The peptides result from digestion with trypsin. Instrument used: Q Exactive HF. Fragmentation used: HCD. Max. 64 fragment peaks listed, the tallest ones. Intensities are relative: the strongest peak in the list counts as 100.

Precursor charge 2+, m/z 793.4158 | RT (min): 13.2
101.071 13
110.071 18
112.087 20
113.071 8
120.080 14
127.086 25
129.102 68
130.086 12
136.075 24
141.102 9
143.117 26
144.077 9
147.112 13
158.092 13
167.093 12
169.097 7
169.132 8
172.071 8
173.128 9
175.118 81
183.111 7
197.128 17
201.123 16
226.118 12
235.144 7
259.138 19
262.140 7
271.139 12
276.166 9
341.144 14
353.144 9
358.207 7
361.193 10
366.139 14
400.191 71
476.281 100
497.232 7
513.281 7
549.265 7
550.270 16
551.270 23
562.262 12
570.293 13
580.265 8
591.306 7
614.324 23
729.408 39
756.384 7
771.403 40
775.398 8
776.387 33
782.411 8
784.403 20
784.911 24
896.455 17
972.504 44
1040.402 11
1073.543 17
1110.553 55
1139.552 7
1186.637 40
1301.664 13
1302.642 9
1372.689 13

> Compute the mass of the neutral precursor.
In daltons, 1584.817, from (m/z − 1.00728) × 2.

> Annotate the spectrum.
476.281	y4
175.118	y1
400.191	b3
1110.553	b10
972.504	y9
1186.637	y11
784.911	prec-H2O++ M+1
614.324	b5
784.403	prec-H2O++
112.087	Imm-R-NH3
259.138	y2-NH3
896.455	b8
201.123	TV internal
158.092	y1-NH3
1301.664	y12
1372.689	y13
141.102	PA-CO internal
276.166	y2
173.128	TV-CO internal
782.411	b7
497.232	PANVD internal
358.207	y3-NH3
183.111	TV-H2O internal
591.306	y5
169.097	PA internal

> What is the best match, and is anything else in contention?
- [+57.0215]-RADITPANVDTVTR (confidence 0.90)

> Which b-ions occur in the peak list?
b3, b5, b7, b8 and b10.

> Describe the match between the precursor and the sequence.
Compared with the calculated m/z (793.4183), the error amounts to -3.1 ppm.

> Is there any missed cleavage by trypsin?
1, namely after R1.